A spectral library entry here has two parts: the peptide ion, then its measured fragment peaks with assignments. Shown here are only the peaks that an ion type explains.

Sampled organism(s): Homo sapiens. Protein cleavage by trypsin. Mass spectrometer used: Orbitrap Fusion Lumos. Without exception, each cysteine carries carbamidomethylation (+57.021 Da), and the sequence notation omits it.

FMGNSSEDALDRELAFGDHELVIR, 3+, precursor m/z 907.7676
175.119	17	y1
251.121	85	a2
279.116	16	b2
336.136	11	b3
500.359	11	y4
629.398	9	y5
766.455	34	y6
777.923	17	y13^2+
815.060	9	y22^3+
835.424	7	y14^2+
927.491	25	y16^2+
938.501	14	y8
985.006	10	y17^2+
985.511	20	y17^2+ isotope
1049.531	11	y18^2+
1085.571	8	y9
1093.047	23	y19^2+
1136.556	23	y20^2+
1156.620	7	y10
1193.582	13	y21^2+
1213.085	7	y22-18^2+
1213.583	25	y22-17^2+
1222.094	100	y22^2+
Chance of being right: 0.99